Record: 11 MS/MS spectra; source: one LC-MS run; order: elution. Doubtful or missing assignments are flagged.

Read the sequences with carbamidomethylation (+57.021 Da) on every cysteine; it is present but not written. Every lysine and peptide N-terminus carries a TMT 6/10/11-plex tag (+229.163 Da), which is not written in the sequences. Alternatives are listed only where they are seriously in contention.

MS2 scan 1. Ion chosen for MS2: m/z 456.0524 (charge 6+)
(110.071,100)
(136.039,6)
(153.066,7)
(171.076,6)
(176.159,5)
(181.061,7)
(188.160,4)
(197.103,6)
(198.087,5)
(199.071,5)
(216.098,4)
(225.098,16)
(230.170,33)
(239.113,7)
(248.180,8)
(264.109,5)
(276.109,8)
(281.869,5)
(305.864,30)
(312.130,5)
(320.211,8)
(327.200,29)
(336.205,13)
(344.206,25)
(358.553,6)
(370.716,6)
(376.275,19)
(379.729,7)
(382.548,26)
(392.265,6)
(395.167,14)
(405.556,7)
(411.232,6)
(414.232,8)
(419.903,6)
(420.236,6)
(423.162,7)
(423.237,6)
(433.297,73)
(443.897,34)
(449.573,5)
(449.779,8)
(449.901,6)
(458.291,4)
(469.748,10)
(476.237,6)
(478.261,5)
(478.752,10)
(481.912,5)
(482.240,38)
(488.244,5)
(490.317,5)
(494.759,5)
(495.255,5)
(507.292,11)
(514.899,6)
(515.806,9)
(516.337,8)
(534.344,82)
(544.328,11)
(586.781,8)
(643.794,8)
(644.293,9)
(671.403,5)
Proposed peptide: GRKDDDSDDESQSS[Phospho]HTGK (confidence 45%); alternatively GRKDDDSDDESQS[Phospho]SHTGK (confidence 20%); alternatively GRKDDDS[Phospho]DDESQSSHTGK (confidence 20%); alternatively GRKDDDSDDES[Phospho]QSSHTGK (confidence 10%)
Localization is not certain.
Peak labels, taking the likeliest candidate: immonium H (110.071) | y3 (534.344) | y2 (433.297) | whole tag (230.170) | b4(3+) (305.864) | y4-H2O(2+) (327.200) | b6(3+) (382.548) | b5(3+) (344.206) | y1 (376.275) | y4(2+) (336.205) | b5-NH3(2+) (507.292) | b5(2+) (515.806) | y6-H3PO4(2+) (414.232) | b4-NH3(2+) (449.779) | y3-H2O (516.337) | int HT (239.113) | b8(3+) (449.901) | y5-H3PO4(2+) (370.716) | b3-NH3(2+) (392.265) | int SQ-H2O (198.087) | y4 (671.403) | b9(3+) (488.244) | y7-H3PO4(2+) (478.261) | int SQ (216.098) | b4(2+) (458.291)

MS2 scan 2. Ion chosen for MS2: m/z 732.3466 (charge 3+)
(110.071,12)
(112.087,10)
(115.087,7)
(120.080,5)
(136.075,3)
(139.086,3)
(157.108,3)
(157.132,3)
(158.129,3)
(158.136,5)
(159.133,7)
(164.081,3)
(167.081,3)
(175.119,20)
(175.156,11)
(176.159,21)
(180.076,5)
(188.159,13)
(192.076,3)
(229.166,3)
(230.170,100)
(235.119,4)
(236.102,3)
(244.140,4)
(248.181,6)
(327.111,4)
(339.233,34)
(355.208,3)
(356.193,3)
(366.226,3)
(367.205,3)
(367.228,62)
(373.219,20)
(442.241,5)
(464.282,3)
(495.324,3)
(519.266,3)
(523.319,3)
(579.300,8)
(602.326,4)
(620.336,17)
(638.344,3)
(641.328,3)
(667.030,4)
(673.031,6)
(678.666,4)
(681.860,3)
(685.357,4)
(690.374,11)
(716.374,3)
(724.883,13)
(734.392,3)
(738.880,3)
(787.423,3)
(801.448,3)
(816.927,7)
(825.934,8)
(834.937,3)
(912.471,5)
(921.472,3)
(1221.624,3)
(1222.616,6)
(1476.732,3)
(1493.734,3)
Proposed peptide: HPSS[Phospho]PCSVKHS[Phospho]PTR (confidence 75%); alternatively HPSSPCS[Phospho]VKHS[Phospho]PTR (confidence 15%); alternatively HPS[Phospho]SPCSVKHS[Phospho]PTR (confidence 10%)
Localization is not certain.
Peak labels, taking the likeliest candidate: whole tag (230.170) | b1 (367.228) | a1 (339.233) | y3 (373.219) | y1 (175.119) | b4-H3PO4 (620.336) | immonium H (110.071) | y10-H3PO4(2+) (690.374) | immonium R-NH3 (112.087) | y5-H3PO4 (579.300) | y4-H3PO4 (442.241) | b2 (464.282) | y3-NH3 (356.193) | a3 (523.319) | y1-H2O (157.108) | y3-H2O (355.208) | int PCSVK (801.448)

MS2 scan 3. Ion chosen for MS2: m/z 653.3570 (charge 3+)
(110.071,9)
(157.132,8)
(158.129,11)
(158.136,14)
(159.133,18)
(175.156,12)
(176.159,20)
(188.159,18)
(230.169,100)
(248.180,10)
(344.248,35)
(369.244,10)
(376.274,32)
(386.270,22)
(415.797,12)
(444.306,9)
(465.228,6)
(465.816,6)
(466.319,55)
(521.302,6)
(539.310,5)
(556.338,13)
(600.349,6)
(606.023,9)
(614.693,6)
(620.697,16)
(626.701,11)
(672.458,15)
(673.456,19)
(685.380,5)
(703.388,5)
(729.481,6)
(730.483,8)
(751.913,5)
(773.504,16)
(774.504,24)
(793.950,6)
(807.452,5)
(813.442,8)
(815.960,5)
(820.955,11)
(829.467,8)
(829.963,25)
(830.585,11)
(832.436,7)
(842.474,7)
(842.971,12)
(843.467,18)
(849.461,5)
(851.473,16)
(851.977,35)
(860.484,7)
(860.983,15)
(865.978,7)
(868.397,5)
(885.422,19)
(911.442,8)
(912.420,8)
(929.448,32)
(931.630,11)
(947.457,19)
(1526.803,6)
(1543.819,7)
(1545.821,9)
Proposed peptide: RTS[Phospho]EEDTPKK (confidence 55%); alternatively RT[Phospho]SEEDTPKK (confidence 30%); alternatively RTSEEDT[Phospho]PKK (confidence 15%)
Localization is not certain.
Peak labels, taking the likeliest candidate: whole tag (230.169) | y4(2+) (466.319) | b6-H3PO4 (929.448) | y1 (376.274) | b1 (386.270) | precursor-H3PO4(3+) (620.697) | b3-H3PO4 (556.338) | y3(2+) (415.797) | y3 (830.585) | y4 (931.630) | b6-H3PO4(2+) (465.228) | b4-H3PO4 (685.380)

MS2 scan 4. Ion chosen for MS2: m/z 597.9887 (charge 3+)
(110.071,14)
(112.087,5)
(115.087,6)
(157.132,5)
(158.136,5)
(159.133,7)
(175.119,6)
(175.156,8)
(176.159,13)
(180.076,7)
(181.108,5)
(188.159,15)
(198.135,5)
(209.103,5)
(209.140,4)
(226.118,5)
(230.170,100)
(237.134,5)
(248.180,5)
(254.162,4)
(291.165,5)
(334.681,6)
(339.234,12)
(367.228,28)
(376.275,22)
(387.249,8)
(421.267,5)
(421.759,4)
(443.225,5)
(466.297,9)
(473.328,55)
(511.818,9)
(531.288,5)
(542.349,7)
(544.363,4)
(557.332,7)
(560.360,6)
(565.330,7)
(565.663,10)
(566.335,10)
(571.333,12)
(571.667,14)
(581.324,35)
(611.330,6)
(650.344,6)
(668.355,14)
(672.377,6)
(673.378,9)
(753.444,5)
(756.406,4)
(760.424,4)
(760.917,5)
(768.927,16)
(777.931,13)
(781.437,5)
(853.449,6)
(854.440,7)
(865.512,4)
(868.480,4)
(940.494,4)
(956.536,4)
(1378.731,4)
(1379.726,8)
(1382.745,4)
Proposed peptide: HVDSLSQRS[Phospho]PK (confidence 75%); alternatively HVDSLS[Phospho]QRSPK (confidence 25%)
Localization is not certain.
Peak labels, taking the likeliest candidate: whole tag (230.170) | y2 (473.328) | b3 (581.324) | b1 (367.228) | y1 (376.275) | b4 (668.355) | immonium H (110.071) | a1 (339.234) | precursor-H3PO4(3+) M+1 (565.663) | b2 (466.297) | y3-H3PO4 (542.349) | y8-H3PO4(2+) (557.332) | precursor-H3PO4(3+) (565.330) | b4(2+) (334.681) | b4-H2O (650.344) | b9-H3PO4(2+) (611.330) | immonium R-NH3 (112.087) | b5 (781.437) | b3(2+) (291.165) | a5 (753.444)

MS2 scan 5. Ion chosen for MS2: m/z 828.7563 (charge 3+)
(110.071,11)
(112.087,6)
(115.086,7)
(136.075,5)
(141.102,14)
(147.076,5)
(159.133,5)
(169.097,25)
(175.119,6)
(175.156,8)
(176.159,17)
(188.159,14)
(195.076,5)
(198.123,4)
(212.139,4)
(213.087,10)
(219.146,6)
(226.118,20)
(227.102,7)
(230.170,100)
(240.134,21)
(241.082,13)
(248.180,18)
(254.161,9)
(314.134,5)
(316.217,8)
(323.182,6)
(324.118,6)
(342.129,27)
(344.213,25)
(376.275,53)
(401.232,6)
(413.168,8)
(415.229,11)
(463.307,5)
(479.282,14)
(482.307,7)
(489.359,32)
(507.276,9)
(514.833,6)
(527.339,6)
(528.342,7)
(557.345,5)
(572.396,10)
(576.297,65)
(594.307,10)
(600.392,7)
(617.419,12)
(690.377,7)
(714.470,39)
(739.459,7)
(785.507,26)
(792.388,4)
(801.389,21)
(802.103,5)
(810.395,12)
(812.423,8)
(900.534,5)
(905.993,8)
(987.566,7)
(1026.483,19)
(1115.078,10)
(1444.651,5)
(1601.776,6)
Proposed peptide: NYS[Phospho]PRPESGTVSDAPQLK (confidence 98%)
Peak labels: whole tag (230.170) | b3-H3PO4 (576.297) | y1 (376.275) | y4 (714.470) | y2 (489.359) | y5 (785.507) | int AP (169.097) | b1 (344.213) | b13-H3PO4(2+) (801.389) | int PQ (226.118) | int AP-CO (141.102) | a2 (479.282) | y3 (617.419) | b5-H3PO4(2+) (415.229) | b2 (507.276) | int PR (254.161) | a1 (316.217) | y15(2+) (905.993) | y7 (987.566) | y3-NH3 (600.392) | int PE (227.102) | immonium R-NH3 (112.087) | b13-H3PO4 (1601.776) | immonium Y (136.075) | y6 (900.534) | int PES (314.134) | int PQ-CO (198.123)

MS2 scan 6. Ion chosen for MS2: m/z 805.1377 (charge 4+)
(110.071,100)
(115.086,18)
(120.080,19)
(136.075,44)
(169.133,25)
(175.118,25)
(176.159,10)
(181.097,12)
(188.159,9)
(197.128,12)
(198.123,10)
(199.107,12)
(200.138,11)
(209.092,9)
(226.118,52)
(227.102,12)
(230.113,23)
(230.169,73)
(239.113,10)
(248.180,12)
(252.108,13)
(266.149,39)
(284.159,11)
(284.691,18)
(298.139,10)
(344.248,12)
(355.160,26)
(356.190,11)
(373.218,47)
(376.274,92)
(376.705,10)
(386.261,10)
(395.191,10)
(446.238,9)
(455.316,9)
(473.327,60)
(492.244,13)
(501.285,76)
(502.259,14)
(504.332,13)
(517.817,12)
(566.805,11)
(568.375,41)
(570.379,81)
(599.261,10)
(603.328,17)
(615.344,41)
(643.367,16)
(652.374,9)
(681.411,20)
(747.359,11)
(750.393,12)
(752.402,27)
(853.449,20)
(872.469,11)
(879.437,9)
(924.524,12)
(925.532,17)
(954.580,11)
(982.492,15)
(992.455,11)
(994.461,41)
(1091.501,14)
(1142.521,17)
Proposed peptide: RLS[Phospho]PQLQHNITEDAYCETHLEPTR (confidence 99%)
Peak labels: immonium H (110.071) | whole tag (230.169) | y3 (373.218) | immonium Y (136.075) | b3-H3PO4 (568.375) | y5 (615.344) | y6 (752.402) | y1 (175.118) | y7 (853.449) | b3-H3PO4(2+) (284.691) | y9 (1142.521) | b9-H3PO4(2+) (643.367) | y8 (982.492) | y4 (502.259) | b7-H3PO4(2+) (517.817) | b13-H3PO4(2+) (872.469) | y3-NH3 (356.190) | b7(2+) (566.805) | y6(2+) (376.705) | b5(2+) (446.238)

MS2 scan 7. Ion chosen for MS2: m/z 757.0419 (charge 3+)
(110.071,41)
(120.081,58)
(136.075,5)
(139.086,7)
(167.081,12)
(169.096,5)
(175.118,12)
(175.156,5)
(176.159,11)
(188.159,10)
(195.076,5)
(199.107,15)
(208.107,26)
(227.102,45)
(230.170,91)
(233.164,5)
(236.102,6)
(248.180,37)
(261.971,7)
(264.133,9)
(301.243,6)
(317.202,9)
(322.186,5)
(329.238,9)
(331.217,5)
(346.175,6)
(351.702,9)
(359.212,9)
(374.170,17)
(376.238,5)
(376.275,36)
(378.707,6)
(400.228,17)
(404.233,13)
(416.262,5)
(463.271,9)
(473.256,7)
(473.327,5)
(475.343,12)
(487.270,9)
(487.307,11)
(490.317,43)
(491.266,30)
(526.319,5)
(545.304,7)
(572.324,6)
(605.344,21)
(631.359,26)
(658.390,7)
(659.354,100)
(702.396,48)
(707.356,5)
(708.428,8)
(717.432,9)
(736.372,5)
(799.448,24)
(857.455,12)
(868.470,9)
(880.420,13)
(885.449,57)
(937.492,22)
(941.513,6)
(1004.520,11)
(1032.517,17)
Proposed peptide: SSSPAPEFLASS[Phospho]PPDNK (confidence 80%); alternatively SSSPAPEFLAS[Phospho]SPPDNK (confidence 15%)
Localization is not certain.
Peak labels, taking the likeliest candidate: b5 (659.354) | whole tag (230.170) | immonium F (120.081) | b7 (885.449) | y4 (702.396) | int PE (227.102) | y2 (490.317) | y1 (376.275) | b3 (491.266) | a5 (631.359) | y5 (799.448) | y3 (605.344) | b8 (1032.517) | int PEF (374.170) | y5(2+) (400.228) | int PE-CO (199.107) | b2 (404.233) | a7 (857.455) | a8 (1004.520) | b1 (317.202) | y6-H3PO4 (868.470) | y4(2+) (351.702) | a3 (463.271) | b3-H2O (473.256) | a2 (376.238) | int PA (169.096)

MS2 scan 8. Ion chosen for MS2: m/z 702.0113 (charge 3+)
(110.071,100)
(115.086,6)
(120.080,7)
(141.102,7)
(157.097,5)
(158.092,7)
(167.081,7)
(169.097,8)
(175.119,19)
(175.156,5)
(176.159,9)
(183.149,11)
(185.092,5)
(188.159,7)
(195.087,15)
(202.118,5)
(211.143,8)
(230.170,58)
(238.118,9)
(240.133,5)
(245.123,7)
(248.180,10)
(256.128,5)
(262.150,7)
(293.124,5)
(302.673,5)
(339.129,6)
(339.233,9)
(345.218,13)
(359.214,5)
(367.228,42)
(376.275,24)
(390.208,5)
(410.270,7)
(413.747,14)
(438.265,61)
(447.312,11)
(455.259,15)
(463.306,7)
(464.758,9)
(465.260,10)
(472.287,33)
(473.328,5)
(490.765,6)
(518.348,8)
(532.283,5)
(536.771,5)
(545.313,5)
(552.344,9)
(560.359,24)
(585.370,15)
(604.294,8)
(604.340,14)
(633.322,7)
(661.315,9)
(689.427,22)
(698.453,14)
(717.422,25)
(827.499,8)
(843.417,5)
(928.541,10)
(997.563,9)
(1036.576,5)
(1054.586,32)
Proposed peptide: HAPS[Phospho]LHGS[Phospho]TELLPLSR (confidence 95%)
Peak labels: immonium H (110.071) | b2 (438.265) | whole tag (230.170) | b1 (367.228) | y4 (472.287) | y10-H3PO4 (1054.586) | b5-H3PO4 (717.422) | y1 (175.119) | int HG (195.087) | y4-NH3 (455.259) | y5 (585.370) | b4-H3PO4 (604.340) | y6 (698.453) | int LP-CO (183.149) | y8 (928.541) | a1 (339.233) | y9-H3PO4 (997.563) | int AP (169.097) | y7 (827.499) | int LP (211.143) | y2-NH3 (245.123) | int AP-CO (141.102) | a2 (410.270) | y2 (262.150) | y1-NH3 (158.092) | b4-H3PO4(2+) (302.673) | b5-H3PO4(2+) (359.214)

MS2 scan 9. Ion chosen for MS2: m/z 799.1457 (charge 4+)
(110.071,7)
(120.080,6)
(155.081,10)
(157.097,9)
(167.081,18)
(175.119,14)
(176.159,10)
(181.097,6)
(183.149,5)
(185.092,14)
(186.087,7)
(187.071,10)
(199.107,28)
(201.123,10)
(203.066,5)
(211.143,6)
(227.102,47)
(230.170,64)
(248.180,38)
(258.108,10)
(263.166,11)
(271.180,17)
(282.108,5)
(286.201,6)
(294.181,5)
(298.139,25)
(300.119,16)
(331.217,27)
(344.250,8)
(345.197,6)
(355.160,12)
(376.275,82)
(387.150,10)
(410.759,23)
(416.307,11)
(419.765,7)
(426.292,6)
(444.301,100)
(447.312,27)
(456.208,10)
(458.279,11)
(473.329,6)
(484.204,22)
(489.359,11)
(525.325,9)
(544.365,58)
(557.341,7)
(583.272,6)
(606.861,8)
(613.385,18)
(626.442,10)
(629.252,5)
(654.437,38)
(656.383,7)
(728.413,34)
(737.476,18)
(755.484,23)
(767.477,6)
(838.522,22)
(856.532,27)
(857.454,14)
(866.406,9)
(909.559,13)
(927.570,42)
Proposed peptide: TLPLTTAPEAGEVTPSDSGGQEDS[Phospho]PAK (confidence 90%)
Peak labels: b2 (444.301) | y1 (376.275) | whole tag (230.170) | y3 (544.365) | int PE (227.102) | b7 (927.570) | b4 (654.437) | y5-H3PO4 (728.413) | int TP (199.107) | b6 (856.532) | b1 (331.217) | y2 (447.312) | int APE (298.139) | b5 (755.484) | int PEAGE (484.204) | b6-H2O (838.522) | b5-H2O (737.476) | y4-H3PO4 (613.385) | int PS-H2O (167.081) | int PSD (300.119) | y6-H3PO4 (857.454) | int PS (185.092) | b7-H2O (909.559) | int PEAG (355.160) | a2 (416.307) | a4 (626.442) | int QE (258.108) | int EAGE (387.150) | int VT (201.123) | int GE (187.071) | int PS-CO (157.097) | int GQ (186.087) | int TP-H2O (181.097) | b2-H2O (426.292) | int PEAGEV (583.272) | int LP (211.143) | int PSD-H2O (282.108) | int LP-CO (183.149) | int SD (203.066)

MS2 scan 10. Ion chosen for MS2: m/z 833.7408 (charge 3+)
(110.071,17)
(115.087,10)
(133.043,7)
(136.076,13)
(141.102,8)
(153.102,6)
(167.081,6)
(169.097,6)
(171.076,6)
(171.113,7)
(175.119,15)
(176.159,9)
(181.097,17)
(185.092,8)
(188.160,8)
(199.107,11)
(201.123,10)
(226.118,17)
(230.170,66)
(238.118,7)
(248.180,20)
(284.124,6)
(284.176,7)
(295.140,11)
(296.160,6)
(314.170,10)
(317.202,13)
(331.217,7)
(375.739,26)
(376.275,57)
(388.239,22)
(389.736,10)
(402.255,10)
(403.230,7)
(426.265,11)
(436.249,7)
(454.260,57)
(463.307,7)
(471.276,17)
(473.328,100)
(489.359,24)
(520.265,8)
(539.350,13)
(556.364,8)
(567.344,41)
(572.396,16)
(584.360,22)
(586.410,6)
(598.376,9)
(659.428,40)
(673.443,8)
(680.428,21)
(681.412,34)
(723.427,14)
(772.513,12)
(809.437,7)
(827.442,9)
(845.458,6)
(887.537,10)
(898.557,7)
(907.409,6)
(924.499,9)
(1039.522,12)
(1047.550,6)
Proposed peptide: SHILEDDENS[Phospho]VDISM[Oxidation]LK (confidence 95%)
Peak labels: whole tag (230.170) | b2 (454.260) | y1 (376.275) | b3 (567.344) | y4-CH4SO (659.428) | y2 (489.359) | b4 (680.428) | immonium H (110.071) | y3-CH4SO (572.396) | y4 (723.427) | b1 (317.202) | a3 (539.350) | b7 (1039.522) | y5-CH4SO (772.513) | a2 (426.265) | y6-CH4SO (887.537) | b6 (924.499) | b7(2+) (520.265) | b2-H2O (436.249) | b3(2+) (284.176)

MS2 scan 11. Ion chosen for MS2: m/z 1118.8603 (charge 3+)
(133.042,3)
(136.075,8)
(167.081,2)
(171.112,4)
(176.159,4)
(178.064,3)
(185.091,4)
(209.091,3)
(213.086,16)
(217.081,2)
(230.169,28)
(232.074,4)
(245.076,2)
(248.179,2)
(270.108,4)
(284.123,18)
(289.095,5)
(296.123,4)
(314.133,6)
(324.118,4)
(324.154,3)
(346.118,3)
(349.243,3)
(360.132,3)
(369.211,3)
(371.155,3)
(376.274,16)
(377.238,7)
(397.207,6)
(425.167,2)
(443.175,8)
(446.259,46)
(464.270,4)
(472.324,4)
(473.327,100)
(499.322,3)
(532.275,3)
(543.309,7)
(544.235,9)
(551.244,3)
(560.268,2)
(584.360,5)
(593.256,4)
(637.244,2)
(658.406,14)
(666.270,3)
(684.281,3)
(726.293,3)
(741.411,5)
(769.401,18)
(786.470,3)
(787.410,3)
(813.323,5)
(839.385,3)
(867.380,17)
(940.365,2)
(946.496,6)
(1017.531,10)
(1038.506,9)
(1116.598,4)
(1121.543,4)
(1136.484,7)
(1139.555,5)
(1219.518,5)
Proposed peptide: FS[Phospho]PPEPGDTPTDEPDALYVACQGQPK (confidence 99%)
Peak labels: y2 (473.327) | b2-H3PO4 (446.259) | whole tag (230.169) | int EPG (284.123) | b5-H3PO4 (769.401) | b5 (867.380) | int PD (213.086) | y1 (376.274) | y4 (658.406) | y7 (1017.531) | b2 (544.235) | b8-H3PO4 (1038.506) | int PTDE (443.175) | immonium Y (136.075) | b8 (1136.484) | b1 (377.238) | b3-H3PO4 (543.309) | int DTP (314.133) | int PDAL (397.207) | y6 (946.496) | b9-H2O (1219.518) | y3-NH3 (584.360) | int CQ (289.095) | b9-H3PO4 (1139.555) | int PD-CO (185.091) | y8 (1116.598) | int AC (232.074) | int VA (171.112) | int DTP-H2O (296.123) | int PGD (270.108) | int PPEPGD (593.256) | a5 (839.385) | int PPE (324.154) | y5 (786.470) | immonium C(cam) (133.042) | int PGDT (371.155) | a1 (349.243) | int CQG (346.118) | int ACQ (360.132) | int DE (245.076) | int PDALY (560.268) | int DT (217.081)

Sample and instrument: Sample organism: Homo sapiens. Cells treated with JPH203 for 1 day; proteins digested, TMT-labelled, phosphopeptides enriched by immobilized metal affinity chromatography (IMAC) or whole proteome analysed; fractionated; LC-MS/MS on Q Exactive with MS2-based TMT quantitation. Sample conditions: strain: KKU-100; material: biliary tract cancer cells; extract: IMAC phosphopeptide enrichment. Proteins were cut into peptides with trypsin. Which instrument? Q Exactive.